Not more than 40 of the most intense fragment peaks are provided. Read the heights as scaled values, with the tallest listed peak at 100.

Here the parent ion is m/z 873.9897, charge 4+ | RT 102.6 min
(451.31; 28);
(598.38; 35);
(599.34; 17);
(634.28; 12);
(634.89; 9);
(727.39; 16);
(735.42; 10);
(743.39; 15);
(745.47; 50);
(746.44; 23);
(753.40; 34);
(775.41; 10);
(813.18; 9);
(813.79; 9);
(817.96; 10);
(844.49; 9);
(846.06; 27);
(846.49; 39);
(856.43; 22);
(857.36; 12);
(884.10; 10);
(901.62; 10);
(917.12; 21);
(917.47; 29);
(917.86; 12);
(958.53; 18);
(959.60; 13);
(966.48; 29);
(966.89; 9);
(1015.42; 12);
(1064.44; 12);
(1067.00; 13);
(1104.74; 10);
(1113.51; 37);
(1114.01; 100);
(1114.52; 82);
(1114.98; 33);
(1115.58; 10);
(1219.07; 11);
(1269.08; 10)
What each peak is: 451.31: y1, 598.38: y2, 599.34: y2 isotope, 727.39: y3-H2O, 745.47: y3, 746.44: y3 isotope, 753.40: b12++, 844.49: y4, 901.62: y5, 958.53: y6, 959.60: y6 isotope, 1064.44: b17++, 1104.74: b18-H2O++, 1114.01: b18++, 1219.07: b20++
Proposed peptides:
1. (tmtpro)-GLPVVNPVRPDGTFEEDVPLVGGVFFK(tmtpro) - high, 90%
Chemical formula: C151[13C]14H256N34[15N]4O44
Precursor error: -0.5 ppm
Matched intensity: 44%
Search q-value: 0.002
From protein: Isoleucine--tRNA ligase (ileS, A0ABY3WPJ7)
Location: 345-371
Species: Streptomyces formicae
Peptide ends: one end was not made by the enzyme

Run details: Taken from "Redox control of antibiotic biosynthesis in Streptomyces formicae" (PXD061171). Origin (species): Streptomyces formicae. Experimental condition: material: whole-cell biomass; medium: SFM agar; time: 5 days growth. Digestion protease: trypsin. Acquired on Orbitrap Eclipse with CID. Fragments were measured at unit resolution, so match them within 0.5 m/z.